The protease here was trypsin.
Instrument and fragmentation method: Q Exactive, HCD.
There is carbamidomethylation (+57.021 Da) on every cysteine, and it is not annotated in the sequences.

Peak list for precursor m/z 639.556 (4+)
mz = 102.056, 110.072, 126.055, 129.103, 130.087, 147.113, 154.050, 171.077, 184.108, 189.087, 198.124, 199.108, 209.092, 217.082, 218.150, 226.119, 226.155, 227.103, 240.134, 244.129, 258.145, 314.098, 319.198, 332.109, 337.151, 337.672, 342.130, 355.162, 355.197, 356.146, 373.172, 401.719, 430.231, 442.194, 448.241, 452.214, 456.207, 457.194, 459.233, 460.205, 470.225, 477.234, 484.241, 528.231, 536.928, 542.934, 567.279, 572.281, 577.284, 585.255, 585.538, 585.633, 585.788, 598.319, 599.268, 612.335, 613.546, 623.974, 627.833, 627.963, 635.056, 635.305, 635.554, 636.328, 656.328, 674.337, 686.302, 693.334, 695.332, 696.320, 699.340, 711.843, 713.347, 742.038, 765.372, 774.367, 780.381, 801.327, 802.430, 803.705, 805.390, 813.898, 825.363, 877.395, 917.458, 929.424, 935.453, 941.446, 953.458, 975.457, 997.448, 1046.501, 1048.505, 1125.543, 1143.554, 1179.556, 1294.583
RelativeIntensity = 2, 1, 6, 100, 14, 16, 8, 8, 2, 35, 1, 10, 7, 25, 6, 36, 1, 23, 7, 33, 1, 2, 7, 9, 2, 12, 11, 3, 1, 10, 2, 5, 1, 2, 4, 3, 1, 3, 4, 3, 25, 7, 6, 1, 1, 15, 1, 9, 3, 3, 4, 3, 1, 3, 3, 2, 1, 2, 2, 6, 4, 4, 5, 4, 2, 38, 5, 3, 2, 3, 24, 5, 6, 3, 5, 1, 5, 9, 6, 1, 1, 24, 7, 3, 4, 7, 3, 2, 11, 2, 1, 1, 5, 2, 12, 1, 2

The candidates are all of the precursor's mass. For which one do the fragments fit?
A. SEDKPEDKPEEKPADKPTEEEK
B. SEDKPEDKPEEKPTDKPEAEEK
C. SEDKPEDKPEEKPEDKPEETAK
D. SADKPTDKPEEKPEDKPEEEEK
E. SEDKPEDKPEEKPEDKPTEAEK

Answer: C
Ion types: b and y; matched: 23 for A, 22 for B, 35 for C, 2 for D and 33 for E.

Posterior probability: 0.99
Annotation: 102.06 -> E immonium | 129.10 -> y1-H2O | 130.09 -> y1-NH3 | 147.11 -> y1 | 189.09 -> a2 | 199.11 -> int PE-CO | 209.09 -> int PE-H2O | 217.08 -> b2 | 218.15 -> y2 | 226.16 -> int KP | 227.10 -> int PE | 240.13 -> int EK-H2O | 244.13 -> int DK | 258.15 -> int EK | 314.10 -> b3-H2O | 319.20 -> y3 | 332.11 -> b3 | 337.67 -> y6++ | 342.13 -> int PED | 355.16 -> int EDK-H2O | 355.20 -> int KPE | 356.15 -> int PEE | 373.17 -> int EDK | 401.72 -> y7++ | 430.23 -> y4-H2O | 442.19 -> b4-H2O | 448.24 -> y4 | 456.21 -> b8-H2O++ | 457.19 -> int PEET | 459.23 -> y8++ | 460.21 -> b4 | 470.23 -> int EDKP | 484.24 -> int KPEE | 528.23 -> int PEETA | 542.93 -> y14+++ | 567.28 -> int PEDKP | 572.28 -> y10++ | 577.28 -> y5 | 585.54 -> y20++++ | 585.63 -> y15+++ | 585.79 -> y20++++ iso1 | 623.97 -> y16+++ | 627.96 -> b16+++ | 635.06 -> precursor-H2O++++ | 635.31 -> precursor-NH3++++ | 635.55 -> precursor-NH3++++ iso1 | 636.33 -> y11++ | 656.33 -> y6-H2O | 674.34 -> y6 | 686.30 -> b6 | 696.32 -> int PEDKPE | 699.34 -> y18+++ | 742.04 -> y19+++ | 765.37 -> y13++ | 780.38 -> y20+++ | 801.33 -> b7 | 802.43 -> y7 | 803.71 -> b21+++ | 805.39 -> y14-NH3++ | 813.90 -> y14++ | 877.40 -> b15++ | 917.46 -> y8 | 929.42 -> b8 | 935.45 -> y16++ | 941.45 -> b16++ | 1046.50 -> y9 | 1048.51 -> y18++ | 1125.54 -> y10-H2O | 1143.55 -> y10